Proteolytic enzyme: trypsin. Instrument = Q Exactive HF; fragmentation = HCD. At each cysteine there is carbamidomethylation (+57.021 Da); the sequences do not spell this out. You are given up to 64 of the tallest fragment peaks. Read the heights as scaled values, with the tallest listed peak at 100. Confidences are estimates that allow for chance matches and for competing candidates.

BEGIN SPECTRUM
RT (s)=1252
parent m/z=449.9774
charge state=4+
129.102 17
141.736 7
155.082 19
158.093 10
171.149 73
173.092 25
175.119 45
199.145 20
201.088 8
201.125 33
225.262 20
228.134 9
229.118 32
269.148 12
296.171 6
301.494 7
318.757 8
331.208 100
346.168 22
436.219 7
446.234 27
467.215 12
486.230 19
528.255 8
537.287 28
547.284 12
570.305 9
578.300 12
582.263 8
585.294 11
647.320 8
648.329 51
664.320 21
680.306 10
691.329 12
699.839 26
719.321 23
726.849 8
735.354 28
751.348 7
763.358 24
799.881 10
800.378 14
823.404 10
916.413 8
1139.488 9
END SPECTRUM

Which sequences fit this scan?
VVEAAGDRHVDTTDGVR
P(correct): 99%
Alternatives: none found

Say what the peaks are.
158.093 [y1-NH3]; 171.149 [a2]; 173.092 [EA-CO internal]; 175.119 [y1]; 199.145 [b2]; 201.088 [EA internal]; 201.125 [VE-CO internal]; 229.118 [VE internal]; 331.208 [y3]; 446.234 [y4]; 547.284 [y5]; 578.300 [y10²⁺]; 648.329 [y6]; 664.320 [y12²⁺]; 691.329 [y13-NH3²⁺]; 699.839 [y13²⁺]; 726.849 [y14-NH3²⁺]; 735.354 [y14²⁺]; 763.358 [y7]; 799.881 [y15²⁺]; 800.378 [y15²⁺ isotope]

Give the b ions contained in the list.
b2.

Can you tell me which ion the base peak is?
It is y3 at m/z 331.208: the last 3 residues (GVR), charge 1+.